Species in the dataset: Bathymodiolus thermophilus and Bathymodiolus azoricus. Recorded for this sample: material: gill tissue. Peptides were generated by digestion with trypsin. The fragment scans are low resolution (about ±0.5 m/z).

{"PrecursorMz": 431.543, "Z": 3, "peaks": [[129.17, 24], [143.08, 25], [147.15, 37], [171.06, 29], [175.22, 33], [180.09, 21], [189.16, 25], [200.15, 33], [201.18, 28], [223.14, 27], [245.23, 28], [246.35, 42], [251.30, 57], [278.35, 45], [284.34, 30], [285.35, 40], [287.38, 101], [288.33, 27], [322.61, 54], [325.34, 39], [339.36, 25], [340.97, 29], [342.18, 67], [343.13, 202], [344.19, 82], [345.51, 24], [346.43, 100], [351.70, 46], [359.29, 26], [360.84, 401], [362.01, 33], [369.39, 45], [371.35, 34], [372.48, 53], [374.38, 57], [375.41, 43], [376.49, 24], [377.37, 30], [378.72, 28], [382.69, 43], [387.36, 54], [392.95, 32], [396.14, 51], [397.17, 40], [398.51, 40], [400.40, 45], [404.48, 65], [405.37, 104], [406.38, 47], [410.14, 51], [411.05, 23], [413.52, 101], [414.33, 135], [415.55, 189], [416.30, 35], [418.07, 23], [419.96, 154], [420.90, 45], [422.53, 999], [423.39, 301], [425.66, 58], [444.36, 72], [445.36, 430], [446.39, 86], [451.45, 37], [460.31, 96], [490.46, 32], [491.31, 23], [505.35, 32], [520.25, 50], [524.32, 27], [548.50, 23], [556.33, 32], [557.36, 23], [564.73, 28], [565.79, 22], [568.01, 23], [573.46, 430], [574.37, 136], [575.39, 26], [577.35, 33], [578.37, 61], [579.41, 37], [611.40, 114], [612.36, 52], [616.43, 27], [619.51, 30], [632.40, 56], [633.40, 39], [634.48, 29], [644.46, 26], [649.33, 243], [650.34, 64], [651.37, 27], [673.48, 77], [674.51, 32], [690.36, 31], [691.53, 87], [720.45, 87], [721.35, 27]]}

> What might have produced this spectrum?
ASM(+15.99)VDEAQAQVK
Confidence: secure

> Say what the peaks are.
ion	m/z
y2	246.35
y5++	287.38
b7++	360.84
y3	374.38
b4	405.37
y4	445.36
y4 M+1	446.39
b9++	460.31
b5	520.25
y5	573.46
y5 M+1	574.37
y11++	611.40
y6	644.46
b6	649.33
b6 M+1	650.34
b7	720.45
b7 M+1	721.35

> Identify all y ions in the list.
y2, y3, y4, y5, y6 and y11.

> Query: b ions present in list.
b4, b5, b6, b7 and b9.

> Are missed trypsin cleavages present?
It has none.

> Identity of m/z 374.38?
The peak at m/z 374.38 is assigned to y3, which represents the last 3 residues (QVK), charge 1+.